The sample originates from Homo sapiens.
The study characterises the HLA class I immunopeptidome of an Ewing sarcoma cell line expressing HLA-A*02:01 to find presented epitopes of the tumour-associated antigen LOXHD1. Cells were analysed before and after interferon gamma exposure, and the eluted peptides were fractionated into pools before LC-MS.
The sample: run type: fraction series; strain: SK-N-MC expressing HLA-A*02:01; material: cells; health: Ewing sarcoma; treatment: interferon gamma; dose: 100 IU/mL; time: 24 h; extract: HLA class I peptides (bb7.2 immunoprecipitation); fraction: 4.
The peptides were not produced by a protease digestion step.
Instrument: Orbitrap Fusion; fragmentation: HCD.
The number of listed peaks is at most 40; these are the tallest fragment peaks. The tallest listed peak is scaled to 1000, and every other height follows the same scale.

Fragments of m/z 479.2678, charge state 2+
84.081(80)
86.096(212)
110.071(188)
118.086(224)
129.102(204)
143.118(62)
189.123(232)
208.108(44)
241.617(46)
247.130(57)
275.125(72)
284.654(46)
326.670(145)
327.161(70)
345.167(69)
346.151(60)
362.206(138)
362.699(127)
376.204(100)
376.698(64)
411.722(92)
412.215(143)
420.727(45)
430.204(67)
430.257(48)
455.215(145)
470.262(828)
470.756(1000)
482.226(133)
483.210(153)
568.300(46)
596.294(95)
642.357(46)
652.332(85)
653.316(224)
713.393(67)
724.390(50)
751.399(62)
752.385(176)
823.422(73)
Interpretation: QPHHIGVAV
Est. probability: 0.90
Modifications: none; Molecular formula: C43H68N14O11; Theoretical neutral mass: 956.5192 Da; Precursor mass error: +1.9 ppm; Share of listed intensity explained: 81%; Cleavages seen: 2 of 8; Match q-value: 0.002; Protein match: Nuclear factor 1 C-type (NFIC, P08651); Residues: 165-173; Species: Homo sapiens
Labelled peaks:
86.096,imm. L/I
110.071,imm. H
118.086,y1
189.123,y2
208.108,b2-H2O
241.617,b4-H2O++
247.130,HH-CO internal
275.125,HH internal
326.670,b6-H2O++
327.161,b6-NH3++
345.167,b3-H2O
346.151,b3-NH3
376.204,b7-H2O++
376.698,b7-NH3++
411.722,b8-H2O++
412.215,b8-NH3++
420.727,b8++
470.262,prec-H2O++
470.756,prec-NH3++
482.226,b4-H2O
483.210,b4-NH3
596.294,b5-NH3
652.332,b6-H2O
653.316,b6-NH3
751.399,b7-H2O
752.385,b7-NH3
823.422,b8-NH3